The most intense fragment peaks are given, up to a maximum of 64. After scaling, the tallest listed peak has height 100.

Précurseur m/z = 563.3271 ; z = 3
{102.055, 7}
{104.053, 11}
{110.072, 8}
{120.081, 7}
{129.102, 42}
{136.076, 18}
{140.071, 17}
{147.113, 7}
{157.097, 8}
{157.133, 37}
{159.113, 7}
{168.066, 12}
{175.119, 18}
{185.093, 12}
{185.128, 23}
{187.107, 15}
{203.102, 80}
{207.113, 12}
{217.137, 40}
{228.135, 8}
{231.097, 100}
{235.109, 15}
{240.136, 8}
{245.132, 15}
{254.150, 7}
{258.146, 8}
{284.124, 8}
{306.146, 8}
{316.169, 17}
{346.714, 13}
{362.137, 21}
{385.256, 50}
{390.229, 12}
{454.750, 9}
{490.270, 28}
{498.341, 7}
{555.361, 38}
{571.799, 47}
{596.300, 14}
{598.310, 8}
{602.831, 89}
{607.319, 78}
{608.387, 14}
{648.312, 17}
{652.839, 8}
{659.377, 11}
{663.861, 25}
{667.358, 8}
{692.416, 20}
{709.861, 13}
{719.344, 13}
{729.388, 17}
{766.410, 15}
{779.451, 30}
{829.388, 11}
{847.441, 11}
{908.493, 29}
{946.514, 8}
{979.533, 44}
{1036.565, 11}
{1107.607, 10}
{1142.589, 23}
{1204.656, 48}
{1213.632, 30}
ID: LASVIPADEAIGYIKK - 90%
Mods: none | Formula: C78H130N18O23 | Theoretical neutral mass: 1686.9556 Da | Error: +2.3 ppm | Explained intensity: 22% | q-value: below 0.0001 | Protein: Pyruvate flavodoxin/ferredoxin oxidoreductase domain protein (Amuc_0799, B2UQ98) | Residues: 582-597 | Observed mass: 1686.959 Da | Order taken from the database: L1-A2, S3-V4, D8-K15
Assignments: 602.831 -> y11++, 1204.656 -> y11, 129.102 -> y1-H2O, 157.133 -> a2, 185.128 -> b2, 136.076 -> imm. Y, 1036.565 -> y9, 659.377 -> y12++, 1107.607 -> y10, 102.055 -> imm. E, 254.150 -> b3-H2O, 147.113 -> y1
Probable second peptide in the scan: TEMIAYAESHGIPIR, 3+, precursor 563.29. Ions: 175.119 -> y1, 231.097 -> b2, 362.137 -> b3, 385.256 -> y3, 498.341 -> y4, 555.361 -> y5, 692.416 -> y6, 779.451 -> y7, 908.493 -> y8, 979.533 -> y9, 1142.589 -> y10, 1213.632 -> y11

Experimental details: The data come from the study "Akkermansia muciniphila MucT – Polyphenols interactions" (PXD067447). This one is from Akkermansia muciniphila ATCC BAA-835. Proteins were digested with trypsin. Instrument and fragmentation method: Orbitrap Exploris 480, HCD.